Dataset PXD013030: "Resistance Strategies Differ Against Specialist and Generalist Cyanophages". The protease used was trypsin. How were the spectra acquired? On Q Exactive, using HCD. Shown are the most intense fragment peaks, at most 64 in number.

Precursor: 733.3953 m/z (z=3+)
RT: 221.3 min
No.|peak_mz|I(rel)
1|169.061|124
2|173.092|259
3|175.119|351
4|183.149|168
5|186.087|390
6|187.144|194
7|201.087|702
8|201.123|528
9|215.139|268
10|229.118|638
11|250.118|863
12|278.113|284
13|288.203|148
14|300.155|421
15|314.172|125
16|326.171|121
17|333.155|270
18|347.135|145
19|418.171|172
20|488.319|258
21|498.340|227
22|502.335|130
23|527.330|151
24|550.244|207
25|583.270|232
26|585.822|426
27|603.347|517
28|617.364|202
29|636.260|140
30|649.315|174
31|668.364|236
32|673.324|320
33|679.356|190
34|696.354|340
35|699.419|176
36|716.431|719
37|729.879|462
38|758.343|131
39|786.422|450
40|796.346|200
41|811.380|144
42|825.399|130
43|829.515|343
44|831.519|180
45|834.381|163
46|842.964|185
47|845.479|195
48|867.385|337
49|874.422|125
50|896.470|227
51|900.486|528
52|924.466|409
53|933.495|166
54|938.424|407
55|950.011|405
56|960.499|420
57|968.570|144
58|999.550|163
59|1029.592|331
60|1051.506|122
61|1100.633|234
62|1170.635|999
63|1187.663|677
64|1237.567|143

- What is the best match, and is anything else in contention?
  AEVVDLLTC[+57.0215]GATHGYLPLLR
Confidence in the match: almost certain

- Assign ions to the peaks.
  173.09	a2
175.12	y1
201.09	b2
288.20	y2
300.16	b3
314.17	internal-VVD
498.34	y4
679.36	y12++
729.88	y13++
786.42	y14++
842.96	y15++
900.49	y16++
950.01	y17++
968.57	y8
999.55	y18++
Probably mixed in: GQFISTSEIDALAAM[+15.9949]VSDSNK, 3+, precursor 734.02. Ions: b2 186.09, b3 333.16, y5 550.24, y6 649.32, y7 796.35, y8 867.39, y9 938.42, y10 1051.51, y12 1237.57